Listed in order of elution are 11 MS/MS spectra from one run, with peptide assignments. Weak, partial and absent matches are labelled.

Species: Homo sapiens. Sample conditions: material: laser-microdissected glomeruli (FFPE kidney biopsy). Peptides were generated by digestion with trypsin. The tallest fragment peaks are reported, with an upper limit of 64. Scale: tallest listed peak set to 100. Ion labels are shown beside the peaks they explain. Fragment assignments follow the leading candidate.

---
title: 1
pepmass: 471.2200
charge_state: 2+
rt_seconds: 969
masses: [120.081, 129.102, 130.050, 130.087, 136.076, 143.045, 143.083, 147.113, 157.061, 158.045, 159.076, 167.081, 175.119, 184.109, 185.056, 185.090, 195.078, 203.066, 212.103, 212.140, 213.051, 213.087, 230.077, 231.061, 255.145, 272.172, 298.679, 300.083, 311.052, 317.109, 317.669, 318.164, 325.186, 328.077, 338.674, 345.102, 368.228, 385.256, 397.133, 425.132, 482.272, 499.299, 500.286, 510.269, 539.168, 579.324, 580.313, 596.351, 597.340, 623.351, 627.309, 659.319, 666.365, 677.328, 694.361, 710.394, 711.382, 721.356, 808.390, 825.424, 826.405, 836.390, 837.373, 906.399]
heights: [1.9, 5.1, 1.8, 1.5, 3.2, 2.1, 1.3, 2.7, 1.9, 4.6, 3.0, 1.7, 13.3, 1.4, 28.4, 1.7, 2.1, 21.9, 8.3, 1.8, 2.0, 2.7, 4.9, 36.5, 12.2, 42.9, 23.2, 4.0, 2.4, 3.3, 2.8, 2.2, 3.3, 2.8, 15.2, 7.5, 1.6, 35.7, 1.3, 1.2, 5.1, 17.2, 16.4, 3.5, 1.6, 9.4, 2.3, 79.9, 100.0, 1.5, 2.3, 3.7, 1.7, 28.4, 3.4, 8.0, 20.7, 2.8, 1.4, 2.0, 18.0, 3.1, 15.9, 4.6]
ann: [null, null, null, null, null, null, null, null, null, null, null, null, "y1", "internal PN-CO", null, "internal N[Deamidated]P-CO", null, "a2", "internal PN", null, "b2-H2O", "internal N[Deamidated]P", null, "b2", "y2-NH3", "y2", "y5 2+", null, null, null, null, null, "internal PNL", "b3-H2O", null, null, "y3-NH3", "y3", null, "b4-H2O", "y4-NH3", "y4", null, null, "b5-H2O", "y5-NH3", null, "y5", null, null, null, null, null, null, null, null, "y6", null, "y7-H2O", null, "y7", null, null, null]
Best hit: DDN[Deamidated]PNLPR [0.60]; alternatively DDNPN[Deamidated]LPR [0.40]
These differ only in where the modification sits.

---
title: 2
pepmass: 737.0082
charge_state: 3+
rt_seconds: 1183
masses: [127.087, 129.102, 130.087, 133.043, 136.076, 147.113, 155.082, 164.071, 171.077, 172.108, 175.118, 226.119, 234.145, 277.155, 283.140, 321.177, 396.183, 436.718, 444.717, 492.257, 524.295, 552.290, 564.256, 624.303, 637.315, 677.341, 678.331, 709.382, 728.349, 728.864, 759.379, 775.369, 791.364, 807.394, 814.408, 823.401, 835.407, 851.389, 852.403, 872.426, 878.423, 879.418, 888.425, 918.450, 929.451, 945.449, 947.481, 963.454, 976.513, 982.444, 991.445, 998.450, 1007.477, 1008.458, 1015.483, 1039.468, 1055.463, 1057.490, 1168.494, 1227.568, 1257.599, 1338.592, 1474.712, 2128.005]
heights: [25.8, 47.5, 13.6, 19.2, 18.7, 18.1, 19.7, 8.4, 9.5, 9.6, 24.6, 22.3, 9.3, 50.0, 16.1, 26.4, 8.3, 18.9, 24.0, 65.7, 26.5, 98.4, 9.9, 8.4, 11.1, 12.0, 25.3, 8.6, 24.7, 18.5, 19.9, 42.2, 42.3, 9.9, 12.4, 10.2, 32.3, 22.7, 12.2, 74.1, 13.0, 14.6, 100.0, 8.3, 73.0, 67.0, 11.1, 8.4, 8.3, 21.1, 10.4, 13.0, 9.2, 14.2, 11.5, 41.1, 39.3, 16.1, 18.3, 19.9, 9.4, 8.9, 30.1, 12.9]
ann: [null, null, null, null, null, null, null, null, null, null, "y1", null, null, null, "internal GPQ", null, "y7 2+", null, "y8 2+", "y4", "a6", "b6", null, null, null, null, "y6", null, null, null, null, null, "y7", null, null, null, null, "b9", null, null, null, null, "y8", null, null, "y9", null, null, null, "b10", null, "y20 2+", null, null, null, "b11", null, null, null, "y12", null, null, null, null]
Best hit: RGPP[Oxidation]GAP[Oxidation]GEMGPQGPP[Oxidation]GEP[Oxidation]GFR [0.35]; alternatively RGPP[Oxidation]GAPGEM[Oxidation]GPQGPP[Oxidation]GEP[Oxidation]GFR [0.30]
These differ only in where the modification sits.

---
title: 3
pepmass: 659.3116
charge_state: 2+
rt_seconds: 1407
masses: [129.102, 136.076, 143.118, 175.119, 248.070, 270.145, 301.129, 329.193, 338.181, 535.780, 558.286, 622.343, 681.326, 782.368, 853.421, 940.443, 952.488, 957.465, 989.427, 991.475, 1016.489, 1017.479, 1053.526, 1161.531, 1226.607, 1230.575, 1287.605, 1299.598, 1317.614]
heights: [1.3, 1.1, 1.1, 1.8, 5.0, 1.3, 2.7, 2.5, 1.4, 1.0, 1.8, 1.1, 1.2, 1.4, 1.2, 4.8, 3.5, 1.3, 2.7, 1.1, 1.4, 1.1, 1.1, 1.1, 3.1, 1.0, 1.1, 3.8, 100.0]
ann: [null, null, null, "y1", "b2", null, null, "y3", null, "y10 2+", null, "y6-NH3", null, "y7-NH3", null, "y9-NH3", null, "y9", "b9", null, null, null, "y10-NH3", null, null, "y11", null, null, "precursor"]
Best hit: SC[Carbamidomethyl]ISAC[Carbamidomethyl]GPRPGR [0.90]

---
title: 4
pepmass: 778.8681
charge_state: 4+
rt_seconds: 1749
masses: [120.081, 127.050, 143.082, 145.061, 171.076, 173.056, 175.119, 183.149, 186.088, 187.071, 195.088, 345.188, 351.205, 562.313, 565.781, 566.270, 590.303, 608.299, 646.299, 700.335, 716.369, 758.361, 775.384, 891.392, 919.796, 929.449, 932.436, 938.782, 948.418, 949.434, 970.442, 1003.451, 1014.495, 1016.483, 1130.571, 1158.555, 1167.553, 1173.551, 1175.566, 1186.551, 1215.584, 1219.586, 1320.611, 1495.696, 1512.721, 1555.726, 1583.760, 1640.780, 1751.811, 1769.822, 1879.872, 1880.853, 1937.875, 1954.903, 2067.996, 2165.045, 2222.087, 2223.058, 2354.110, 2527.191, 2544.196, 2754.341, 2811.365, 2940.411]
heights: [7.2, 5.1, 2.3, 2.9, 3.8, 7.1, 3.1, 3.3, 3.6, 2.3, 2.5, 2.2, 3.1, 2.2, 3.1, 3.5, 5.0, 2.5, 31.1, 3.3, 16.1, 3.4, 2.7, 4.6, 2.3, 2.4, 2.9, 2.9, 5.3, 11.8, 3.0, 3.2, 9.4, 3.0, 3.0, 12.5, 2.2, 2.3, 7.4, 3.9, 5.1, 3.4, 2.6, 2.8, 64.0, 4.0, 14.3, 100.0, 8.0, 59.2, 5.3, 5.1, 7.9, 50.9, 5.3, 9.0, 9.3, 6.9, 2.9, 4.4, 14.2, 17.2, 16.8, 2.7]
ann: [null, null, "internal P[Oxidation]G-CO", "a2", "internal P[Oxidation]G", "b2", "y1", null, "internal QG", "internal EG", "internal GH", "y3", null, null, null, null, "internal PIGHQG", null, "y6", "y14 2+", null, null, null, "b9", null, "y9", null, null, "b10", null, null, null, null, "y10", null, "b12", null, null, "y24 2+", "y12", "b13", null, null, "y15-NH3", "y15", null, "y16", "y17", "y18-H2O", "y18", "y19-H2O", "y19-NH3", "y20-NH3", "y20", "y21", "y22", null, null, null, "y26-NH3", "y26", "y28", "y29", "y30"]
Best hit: GDEGPIGHQGPIGQEGAP[Oxidation]GRP[Oxidation]GSP[Oxidation]GLP[Oxidation]GMP[Oxidation]GR [0.50]; alternatively GDEGPIGHQGPIGQEGAP[Oxidation]GRP[Oxidation]GSP[Oxidation]GLPGM[Oxidation]P[Oxidation]GR [0.20]
These differ only in where the modification sits.

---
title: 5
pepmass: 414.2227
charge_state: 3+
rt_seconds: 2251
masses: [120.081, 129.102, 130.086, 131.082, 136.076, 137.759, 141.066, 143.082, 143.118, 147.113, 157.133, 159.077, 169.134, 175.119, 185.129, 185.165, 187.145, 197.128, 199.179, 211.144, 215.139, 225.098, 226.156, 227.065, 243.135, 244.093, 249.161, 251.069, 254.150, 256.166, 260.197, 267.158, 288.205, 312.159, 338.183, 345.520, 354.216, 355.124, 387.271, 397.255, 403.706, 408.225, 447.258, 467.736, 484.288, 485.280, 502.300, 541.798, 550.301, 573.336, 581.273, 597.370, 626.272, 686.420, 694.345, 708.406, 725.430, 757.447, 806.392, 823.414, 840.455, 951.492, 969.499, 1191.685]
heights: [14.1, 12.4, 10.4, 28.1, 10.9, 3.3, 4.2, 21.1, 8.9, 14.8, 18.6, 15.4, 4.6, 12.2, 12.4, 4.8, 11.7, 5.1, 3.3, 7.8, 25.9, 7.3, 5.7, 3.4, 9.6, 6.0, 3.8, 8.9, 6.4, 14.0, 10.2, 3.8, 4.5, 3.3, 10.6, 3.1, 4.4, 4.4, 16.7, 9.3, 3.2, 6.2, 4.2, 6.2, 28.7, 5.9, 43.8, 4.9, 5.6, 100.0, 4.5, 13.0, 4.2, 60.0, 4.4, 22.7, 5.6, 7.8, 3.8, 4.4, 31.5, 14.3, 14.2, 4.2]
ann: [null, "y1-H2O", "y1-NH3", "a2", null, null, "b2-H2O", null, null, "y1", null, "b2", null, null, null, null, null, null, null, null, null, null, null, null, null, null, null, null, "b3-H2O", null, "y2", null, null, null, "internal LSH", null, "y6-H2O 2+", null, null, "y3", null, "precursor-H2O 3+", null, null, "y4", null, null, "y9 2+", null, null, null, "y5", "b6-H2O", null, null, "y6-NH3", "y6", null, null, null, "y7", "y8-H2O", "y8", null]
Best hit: GTLEDQLSHLK [0.99]

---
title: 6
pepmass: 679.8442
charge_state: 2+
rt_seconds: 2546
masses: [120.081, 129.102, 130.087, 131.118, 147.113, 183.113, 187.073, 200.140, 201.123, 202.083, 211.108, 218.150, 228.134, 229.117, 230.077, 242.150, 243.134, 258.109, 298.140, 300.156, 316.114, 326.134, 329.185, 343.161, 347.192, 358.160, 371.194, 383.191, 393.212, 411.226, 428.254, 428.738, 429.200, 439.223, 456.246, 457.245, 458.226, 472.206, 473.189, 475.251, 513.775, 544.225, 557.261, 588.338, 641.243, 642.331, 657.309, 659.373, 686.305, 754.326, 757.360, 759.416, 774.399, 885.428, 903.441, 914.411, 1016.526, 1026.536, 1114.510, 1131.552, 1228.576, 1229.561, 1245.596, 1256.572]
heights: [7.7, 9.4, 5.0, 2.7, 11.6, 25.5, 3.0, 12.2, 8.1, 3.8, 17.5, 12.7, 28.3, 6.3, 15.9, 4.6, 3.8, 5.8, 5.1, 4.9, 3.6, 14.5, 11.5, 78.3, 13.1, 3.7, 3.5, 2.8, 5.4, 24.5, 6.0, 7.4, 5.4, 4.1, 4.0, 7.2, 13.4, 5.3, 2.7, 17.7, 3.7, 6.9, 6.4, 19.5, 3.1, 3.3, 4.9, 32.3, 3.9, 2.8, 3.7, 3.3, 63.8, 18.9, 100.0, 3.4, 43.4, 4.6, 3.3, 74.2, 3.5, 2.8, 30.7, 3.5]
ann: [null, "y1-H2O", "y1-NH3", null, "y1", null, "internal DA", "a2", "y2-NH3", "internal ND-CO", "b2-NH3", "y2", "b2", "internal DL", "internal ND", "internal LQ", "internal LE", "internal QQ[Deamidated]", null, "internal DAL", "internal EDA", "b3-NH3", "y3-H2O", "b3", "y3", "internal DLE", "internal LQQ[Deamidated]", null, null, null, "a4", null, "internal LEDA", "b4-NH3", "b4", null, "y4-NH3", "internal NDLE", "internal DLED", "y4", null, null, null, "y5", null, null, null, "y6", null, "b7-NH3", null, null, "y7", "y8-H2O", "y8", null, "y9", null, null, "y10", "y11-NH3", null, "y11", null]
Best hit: LNDLEDALQQ[Deamidated]AK [0.99]

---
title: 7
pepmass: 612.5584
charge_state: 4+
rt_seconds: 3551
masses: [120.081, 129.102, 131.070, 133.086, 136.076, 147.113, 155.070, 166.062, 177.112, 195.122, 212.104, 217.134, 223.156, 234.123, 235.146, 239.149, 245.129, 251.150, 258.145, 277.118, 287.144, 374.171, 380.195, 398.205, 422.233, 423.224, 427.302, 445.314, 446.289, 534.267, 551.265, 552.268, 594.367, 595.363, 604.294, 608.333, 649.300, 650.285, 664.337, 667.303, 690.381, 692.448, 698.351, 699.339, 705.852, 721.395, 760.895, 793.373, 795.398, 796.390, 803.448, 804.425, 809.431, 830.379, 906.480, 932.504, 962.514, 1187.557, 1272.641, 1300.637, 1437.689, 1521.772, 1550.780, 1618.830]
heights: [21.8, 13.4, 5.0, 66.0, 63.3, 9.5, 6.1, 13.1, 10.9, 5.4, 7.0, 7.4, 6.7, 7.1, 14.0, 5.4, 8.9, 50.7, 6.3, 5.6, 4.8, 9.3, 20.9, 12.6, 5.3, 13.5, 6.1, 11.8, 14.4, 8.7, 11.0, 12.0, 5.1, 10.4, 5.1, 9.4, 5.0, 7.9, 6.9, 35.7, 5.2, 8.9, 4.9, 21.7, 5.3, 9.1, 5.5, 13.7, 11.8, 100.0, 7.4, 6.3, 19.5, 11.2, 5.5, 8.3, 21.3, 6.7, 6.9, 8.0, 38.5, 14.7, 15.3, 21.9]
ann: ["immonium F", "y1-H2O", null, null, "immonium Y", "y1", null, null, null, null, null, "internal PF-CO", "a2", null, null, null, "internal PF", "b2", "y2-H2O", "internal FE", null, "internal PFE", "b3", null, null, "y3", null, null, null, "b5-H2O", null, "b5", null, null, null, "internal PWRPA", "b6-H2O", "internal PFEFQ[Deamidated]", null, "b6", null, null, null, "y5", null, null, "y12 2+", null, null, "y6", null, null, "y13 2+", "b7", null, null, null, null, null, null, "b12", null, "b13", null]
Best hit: LHEATDYPWRPALTPFEFQ[Deamidated]K [0.98]

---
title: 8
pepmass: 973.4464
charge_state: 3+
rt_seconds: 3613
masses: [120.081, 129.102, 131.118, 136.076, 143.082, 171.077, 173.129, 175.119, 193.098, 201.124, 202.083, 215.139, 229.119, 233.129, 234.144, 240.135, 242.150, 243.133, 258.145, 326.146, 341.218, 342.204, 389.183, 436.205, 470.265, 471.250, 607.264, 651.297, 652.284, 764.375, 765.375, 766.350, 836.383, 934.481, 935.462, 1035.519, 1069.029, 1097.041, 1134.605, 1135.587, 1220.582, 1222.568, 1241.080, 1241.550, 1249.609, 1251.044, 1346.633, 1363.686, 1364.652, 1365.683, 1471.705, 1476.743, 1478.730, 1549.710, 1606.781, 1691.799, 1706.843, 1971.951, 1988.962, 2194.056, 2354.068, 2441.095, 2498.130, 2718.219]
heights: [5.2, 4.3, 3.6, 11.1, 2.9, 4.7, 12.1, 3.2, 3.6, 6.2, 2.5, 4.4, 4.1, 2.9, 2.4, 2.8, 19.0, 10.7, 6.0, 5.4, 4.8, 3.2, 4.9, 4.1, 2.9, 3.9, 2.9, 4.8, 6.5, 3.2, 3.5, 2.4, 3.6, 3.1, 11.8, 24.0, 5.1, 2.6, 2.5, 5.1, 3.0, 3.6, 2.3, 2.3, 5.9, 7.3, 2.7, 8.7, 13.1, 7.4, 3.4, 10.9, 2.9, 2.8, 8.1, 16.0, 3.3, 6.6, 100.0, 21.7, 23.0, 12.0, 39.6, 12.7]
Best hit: no confident match

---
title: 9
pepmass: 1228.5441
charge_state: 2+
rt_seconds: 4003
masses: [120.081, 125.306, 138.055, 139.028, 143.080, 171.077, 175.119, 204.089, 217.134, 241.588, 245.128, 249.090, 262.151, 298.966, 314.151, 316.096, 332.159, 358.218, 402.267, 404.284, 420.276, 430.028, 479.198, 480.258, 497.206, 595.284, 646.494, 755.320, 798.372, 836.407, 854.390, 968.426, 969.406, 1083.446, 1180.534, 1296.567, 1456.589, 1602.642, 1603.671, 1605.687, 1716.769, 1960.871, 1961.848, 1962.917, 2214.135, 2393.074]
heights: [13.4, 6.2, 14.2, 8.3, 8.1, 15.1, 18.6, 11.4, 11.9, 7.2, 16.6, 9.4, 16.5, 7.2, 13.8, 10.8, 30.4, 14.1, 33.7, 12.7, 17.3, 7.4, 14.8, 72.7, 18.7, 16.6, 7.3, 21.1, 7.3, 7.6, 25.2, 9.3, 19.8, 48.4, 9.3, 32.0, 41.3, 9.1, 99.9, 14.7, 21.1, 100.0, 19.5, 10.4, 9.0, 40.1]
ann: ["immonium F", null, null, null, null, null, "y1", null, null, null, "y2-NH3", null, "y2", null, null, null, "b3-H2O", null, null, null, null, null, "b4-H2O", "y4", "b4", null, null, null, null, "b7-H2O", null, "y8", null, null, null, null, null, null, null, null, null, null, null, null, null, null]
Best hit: FTTM[Oxidation]PFLFC[Carbamidomethyl]NVNDVC[Carbamidomethyl]NFASR [0.50]; alternatively FSTM[Oxidation]PFLFC[Carbamidomethyl]NINNVC[Carbamidomethyl]N[Deamidated]FASR [0.30]; alternatively FSTMP[Oxidation]FLFC[Carbamidomethyl]NINNVC[Carbamidomethyl]N[Deamidated]FASR [0.05]

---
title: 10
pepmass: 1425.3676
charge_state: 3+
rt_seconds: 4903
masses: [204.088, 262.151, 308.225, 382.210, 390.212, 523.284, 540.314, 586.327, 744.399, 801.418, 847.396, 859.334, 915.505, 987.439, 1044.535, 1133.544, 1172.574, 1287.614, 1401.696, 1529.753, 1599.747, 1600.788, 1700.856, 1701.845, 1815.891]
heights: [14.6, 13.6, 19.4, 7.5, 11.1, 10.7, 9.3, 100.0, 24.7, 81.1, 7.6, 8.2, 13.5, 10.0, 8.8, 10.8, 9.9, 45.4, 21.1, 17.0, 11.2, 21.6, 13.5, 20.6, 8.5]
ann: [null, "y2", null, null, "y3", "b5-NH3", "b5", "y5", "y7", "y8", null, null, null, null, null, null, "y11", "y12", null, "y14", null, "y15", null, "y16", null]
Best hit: QGQIIYNWQGAQSTQDEVAASAILTAQ[Deamidated]LDEELGGTPVQSR [0.55]

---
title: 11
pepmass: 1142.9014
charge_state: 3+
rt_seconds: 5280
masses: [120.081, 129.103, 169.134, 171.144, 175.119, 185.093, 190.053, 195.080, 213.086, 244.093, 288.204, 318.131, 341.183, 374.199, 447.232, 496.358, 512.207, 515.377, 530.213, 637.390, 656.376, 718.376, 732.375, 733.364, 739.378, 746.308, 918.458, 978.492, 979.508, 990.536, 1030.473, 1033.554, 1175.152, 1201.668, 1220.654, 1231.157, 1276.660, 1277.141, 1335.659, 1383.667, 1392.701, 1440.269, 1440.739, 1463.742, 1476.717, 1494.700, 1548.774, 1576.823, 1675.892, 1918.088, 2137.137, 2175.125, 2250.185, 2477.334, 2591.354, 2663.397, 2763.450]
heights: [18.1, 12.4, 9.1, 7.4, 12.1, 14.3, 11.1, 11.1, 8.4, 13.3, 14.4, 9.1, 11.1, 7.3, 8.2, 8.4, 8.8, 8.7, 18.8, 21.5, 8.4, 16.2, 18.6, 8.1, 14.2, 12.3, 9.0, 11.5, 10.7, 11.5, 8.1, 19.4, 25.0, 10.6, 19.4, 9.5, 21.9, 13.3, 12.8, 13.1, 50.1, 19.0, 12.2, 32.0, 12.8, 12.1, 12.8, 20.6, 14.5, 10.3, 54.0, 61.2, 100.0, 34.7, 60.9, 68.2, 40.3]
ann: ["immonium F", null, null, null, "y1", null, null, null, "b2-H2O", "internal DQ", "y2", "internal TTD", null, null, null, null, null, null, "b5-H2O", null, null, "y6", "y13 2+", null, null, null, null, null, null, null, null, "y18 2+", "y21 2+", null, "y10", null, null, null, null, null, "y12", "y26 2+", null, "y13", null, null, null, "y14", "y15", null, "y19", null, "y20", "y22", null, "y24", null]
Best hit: ETTDTDTADQVIASFK[Formyl]VLAGDKNFITAEELR [0.70]; alternatively ETTDTDTADQVIAS[Formyl]FKVLAGDKNFITAEELR [0.15]
These differ only in where the modification sits.